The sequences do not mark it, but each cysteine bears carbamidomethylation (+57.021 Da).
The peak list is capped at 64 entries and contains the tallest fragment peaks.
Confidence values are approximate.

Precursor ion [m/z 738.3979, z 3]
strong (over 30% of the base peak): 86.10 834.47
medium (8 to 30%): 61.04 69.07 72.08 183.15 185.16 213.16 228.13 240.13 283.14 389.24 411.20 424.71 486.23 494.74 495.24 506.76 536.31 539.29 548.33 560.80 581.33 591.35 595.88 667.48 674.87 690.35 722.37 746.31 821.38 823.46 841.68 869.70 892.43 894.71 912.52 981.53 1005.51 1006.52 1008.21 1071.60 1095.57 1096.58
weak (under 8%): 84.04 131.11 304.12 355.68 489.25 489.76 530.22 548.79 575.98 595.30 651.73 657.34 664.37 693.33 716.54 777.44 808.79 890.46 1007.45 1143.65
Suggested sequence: GDGVHLNQALINFGLQFLEK - confident
Mods: none
Formula: C101H157N27O29
Theoretical neutral mass: 2212.1641 Da
Error: +3.5 ppm
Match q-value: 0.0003
Measured neutral mass: 2212.172 Da
Ion assignments: 72.08 [V immonium] | 84.04 [E-18 immonium] | 86.10 [L/I immonium] | 389.24 [y3] | 411.20 [b8^2+] | 494.74 [b10-17^2+] | 536.31 [y4] | 539.29 [y9-18^2+] | 664.37 [y5] | 690.35 [b13^2+] | 693.33 [b7] | 777.44 [y6] | 821.38 [b8] | 834.47 [y7] | 892.43 [b9] | 981.53 [y8] | 1005.51 [b10] | 1095.57 [y9]

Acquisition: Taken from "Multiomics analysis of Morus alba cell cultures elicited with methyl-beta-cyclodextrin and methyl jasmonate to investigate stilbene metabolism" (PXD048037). Species of origin: Morus alba. Conditions of this sample: material: suspension culture cells; extract: total protein, phenol extraction, tryptic digest. Proteins were subjected to digestion with trypsin. Spectra were recorded on 6550 iFunnel Q-TOF LC/MS using CID fragmentation.